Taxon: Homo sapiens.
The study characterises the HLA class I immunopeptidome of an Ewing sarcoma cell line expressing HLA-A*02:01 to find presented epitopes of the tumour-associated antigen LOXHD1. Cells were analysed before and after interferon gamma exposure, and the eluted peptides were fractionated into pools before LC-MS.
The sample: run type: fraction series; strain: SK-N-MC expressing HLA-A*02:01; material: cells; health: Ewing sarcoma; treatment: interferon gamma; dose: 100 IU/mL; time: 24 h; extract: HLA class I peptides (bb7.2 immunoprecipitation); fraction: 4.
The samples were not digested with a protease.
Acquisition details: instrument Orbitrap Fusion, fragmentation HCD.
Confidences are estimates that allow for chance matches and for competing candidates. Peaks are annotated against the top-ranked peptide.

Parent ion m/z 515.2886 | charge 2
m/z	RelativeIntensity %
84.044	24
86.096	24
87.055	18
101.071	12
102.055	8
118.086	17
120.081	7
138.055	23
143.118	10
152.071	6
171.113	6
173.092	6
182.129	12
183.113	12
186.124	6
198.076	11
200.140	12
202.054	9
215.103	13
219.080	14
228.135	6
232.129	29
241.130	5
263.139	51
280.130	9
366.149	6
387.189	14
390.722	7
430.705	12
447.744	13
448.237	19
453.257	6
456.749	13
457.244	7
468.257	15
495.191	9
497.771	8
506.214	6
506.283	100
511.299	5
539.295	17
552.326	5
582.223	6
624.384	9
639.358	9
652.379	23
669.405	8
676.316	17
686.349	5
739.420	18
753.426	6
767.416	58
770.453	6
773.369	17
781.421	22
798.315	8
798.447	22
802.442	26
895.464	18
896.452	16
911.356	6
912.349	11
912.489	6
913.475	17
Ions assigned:
506.283	precursor-H2O^2+
232.129	y2
802.442	y7
84.044	immonium E-H2O
86.096	immonium L/I
652.379	b6-NH3
781.421	b7-NH3
798.447	b7
448.237	b8-NH3^2+
87.055	immonium N
895.464	b8-NH3
118.086	y1
539.295	b5-NH3
468.257	b4-NH3
447.744	b8-H2O^2+
215.103	y2-NH3
456.749	b8^2+
200.140	a2
101.071	a1
669.405	b6
102.055	immonium E
390.722	b7-H2O^2+
912.489	b8
228.135	b2
770.453	a7
Likeliest peptide: QVTRALENV (confident, 99%)
Modified residues: none; Molecular formula: C43H76N14O15; Calculated monoisotopic mass: 1028.5615 Da; Error: +1.2 ppm; Share of listed intensity explained: 51%; Protein match: NADH dehydrogenase [ubiquinone] 1 alpha subcomplex subunit 2 (NDUFA2, O43678); Organism: Homo sapiens
Another precursor seems to contribute: AM(ox)FESSQNV, charge 2, m/z 514.72; its peaks: b2 219.080, b3 366.149, b4 495.191, b5 582.223, b8 911.356